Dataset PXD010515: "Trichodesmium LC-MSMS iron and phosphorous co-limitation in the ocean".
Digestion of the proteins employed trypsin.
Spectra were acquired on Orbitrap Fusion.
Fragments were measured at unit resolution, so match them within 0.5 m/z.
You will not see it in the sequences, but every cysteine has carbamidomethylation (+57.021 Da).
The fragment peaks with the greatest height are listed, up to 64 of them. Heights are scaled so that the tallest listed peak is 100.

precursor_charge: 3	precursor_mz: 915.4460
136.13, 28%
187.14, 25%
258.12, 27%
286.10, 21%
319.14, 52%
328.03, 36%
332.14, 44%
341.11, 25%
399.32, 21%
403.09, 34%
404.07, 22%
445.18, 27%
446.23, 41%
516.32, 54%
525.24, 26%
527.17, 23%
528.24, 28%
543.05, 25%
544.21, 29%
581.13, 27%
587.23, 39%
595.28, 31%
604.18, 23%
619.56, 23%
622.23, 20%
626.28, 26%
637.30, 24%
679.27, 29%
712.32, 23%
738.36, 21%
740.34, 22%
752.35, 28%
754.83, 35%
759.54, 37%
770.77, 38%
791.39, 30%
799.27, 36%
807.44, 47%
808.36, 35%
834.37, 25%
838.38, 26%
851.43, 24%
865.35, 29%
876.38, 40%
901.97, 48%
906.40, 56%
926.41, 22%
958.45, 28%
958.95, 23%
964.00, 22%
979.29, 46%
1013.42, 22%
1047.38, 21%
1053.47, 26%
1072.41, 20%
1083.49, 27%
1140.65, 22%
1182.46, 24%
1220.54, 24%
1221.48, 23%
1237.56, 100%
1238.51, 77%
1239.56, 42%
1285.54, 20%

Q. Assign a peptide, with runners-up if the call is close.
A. IGGIM[Oxidation]VYDVSEPTEPSFVQYINNR, probability 0.99

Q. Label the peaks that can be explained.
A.
- 1237.56: y10
- 1238.51: y10 isotope
- 906.40: y7
- 516.32: y4
- 807.44: y6
- 587.23: b6
- 754.83: b14++
- 403.09: y3
- 679.27: y5
- 865.35: b8
- 136.13: Imm-Y
- 1053.47: y8
- 341.11: b4
- 1220.54: y10-NH3
- 527.17: y8++
- 1140.65: y9
- 1285.54: b23++

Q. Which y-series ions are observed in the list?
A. y3, y4, y5, y6, y7, y8, y9 and y10.

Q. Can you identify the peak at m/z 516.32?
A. At m/z 516.32 the ion is y4, which denotes the last 4 residues (INNR), charge 1+.

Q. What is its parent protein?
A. Hemolysin-type calcium-binding region (Tery_3467, Q10YW6), residues 862 to 885.